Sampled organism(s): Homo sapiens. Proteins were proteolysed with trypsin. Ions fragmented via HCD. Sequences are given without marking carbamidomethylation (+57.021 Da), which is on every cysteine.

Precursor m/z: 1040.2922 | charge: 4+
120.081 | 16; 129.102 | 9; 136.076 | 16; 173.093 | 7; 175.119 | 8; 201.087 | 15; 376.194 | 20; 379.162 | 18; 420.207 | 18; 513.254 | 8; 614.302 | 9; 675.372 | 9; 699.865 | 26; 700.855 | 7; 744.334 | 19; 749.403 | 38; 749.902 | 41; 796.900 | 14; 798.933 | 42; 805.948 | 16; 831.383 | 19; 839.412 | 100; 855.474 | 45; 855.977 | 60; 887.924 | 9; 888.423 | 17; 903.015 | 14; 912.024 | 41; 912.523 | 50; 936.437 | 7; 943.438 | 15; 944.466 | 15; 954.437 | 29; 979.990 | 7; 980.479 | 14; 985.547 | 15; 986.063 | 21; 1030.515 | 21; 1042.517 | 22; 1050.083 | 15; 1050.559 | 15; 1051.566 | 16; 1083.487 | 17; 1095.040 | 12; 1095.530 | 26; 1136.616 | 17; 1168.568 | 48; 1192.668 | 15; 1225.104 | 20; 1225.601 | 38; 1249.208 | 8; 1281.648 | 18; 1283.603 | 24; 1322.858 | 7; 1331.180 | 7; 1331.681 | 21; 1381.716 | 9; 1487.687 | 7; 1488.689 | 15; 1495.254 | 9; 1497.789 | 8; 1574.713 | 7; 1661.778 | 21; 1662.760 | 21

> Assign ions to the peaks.
- immonium F, 120.081
- a2, 173.093
- y1, 175.119
- b2, 201.087
- y3, 376.194
- internal-SSGF, 379.162
- y7²⁺, 420.207
- y4, 513.254
- y5, 614.302
- b13²⁺, 699.865
- y13²⁺, 744.334
- b14²⁺, 749.403
- b14²⁺ isotope, 749.902
- b15²⁺, 798.933
- y15²⁺, 831.383
- y7, 839.412
- b16²⁺, 855.474
- b16²⁺ isotope, 855.977
- y16²⁺, 887.924
- y16²⁺ isotope, 888.423
- b17-H2O²⁺, 903.015
- b17²⁺, 912.024
- b17²⁺ isotope, 912.523
- y8-H2O, 936.437
- b9, 943.438
- y17²⁺, 944.466
- y8, 954.437
- y18²⁺, 979.990
- b18²⁺, 985.547
- y19²⁺, 1030.515
- b10, 1042.517
- b19²⁺, 1050.083
- y9, 1083.487
- y20²⁺, 1095.040
- y21²⁺, 1168.568
- b22²⁺, 1192.668
- y22²⁺, 1225.104
- y22²⁺ isotope, 1225.601
- b23²⁺, 1249.208
- y23²⁺, 1281.648
- y11, 1283.603
- y24²⁺, 1331.180
- y24²⁺ isotope, 1331.681
- b13-NH3, 1381.716
- y13, 1487.687
- b14, 1497.789
- y14, 1574.713
- y15, 1661.778

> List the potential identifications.
AEADKNDKAVKDLVVLLFETALLSSGFSLEDPQTHSNR (99%)

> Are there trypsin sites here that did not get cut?
3 in total, after K5, K8 and K11.

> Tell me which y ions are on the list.
y1, y3, y4, y5, y7, y8, y9, y11, y13, y14, y15, y16, y17, y18, y19, y20, y21, y22, y23 and y24.

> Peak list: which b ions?
b2, b9, b10, b13, b14, b15, b16, b17, b18, b19, b22 and b23.

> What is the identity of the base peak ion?
The ion at m/z 839.412 is y7, corresponding to the last 7 residues (PQTHSNR), charge 1+.